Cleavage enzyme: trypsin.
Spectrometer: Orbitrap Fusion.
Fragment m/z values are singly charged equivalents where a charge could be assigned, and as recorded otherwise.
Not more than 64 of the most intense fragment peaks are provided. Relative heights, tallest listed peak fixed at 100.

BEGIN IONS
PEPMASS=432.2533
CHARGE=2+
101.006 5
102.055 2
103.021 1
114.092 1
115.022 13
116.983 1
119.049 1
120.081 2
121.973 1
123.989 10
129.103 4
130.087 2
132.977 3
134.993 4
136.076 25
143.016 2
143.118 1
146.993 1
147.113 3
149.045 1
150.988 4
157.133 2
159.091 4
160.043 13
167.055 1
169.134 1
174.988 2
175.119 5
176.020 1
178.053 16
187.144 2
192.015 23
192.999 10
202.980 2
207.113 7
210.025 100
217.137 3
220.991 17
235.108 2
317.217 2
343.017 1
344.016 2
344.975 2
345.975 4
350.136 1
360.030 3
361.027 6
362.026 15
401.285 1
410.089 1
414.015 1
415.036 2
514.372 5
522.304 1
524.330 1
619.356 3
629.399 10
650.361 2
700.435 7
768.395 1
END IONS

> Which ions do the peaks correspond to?
175.119 y_1 +R, 401.285 y_3 +LL, 514.372 y_4 +L, 629.399 y_5 +D, 700.435 y_6 +A, 235.108 b_2 +YA, 350.136 b_3 +D, 207.113 a_2, 136.076 immonium Y

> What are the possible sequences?
YADLLLR
ID confidence: 0.99

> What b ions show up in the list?
b2 and b3.

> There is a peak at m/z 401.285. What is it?
The peak at m/z 401.285 is the ion y_3, which here means the last 3 residues (LLR), charge 1+.

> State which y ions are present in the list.
y1, y3, y4, y5 and y6.